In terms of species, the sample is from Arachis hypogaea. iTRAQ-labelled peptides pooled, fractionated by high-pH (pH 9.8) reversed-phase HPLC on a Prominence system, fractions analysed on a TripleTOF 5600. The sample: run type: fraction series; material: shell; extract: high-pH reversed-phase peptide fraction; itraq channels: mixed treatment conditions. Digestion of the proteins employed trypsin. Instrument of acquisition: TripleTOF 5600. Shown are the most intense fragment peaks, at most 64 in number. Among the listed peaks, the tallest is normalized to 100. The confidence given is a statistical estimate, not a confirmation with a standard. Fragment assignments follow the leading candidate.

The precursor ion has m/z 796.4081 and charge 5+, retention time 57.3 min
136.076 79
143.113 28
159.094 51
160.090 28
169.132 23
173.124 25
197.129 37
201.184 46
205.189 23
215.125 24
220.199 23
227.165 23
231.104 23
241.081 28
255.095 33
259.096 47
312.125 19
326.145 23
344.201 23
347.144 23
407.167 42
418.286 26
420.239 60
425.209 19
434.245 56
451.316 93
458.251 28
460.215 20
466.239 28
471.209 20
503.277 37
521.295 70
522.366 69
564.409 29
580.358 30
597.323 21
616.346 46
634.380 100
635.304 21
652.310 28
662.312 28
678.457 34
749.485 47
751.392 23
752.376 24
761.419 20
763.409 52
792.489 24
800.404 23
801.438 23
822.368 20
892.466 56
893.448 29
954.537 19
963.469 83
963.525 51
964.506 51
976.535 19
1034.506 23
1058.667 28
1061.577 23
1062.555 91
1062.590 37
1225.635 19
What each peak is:
- imm. Y, 136.076
- y1, 451.316
- b2-H2O, 503.277
- b2, 521.295
- y2, 522.366
- b3, 634.380
- y4, 678.457
- y5, 749.485
- b4, 763.409
- b5, 892.466
- y8, 1058.667
- b7, 1062.555
- b8, 1225.635
Ranking:
#1 (+304.21)-ESIEEAVYGADMVFVTAGMGGGTGTGGAPVIAGVAK(+304.21) | very likely, 90%
Molecular formula: C160[13C]14H281N43[15N]2O56S2; Precursor error: -8.4 ppm; Matched intensity: 34%; Cleavages seen: 11 of 35; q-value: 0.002; Neutral mass: 3977.004 Da; Order taken from the database: E1-S2, A6-V7, G9-A28, P29-I31, G33-V34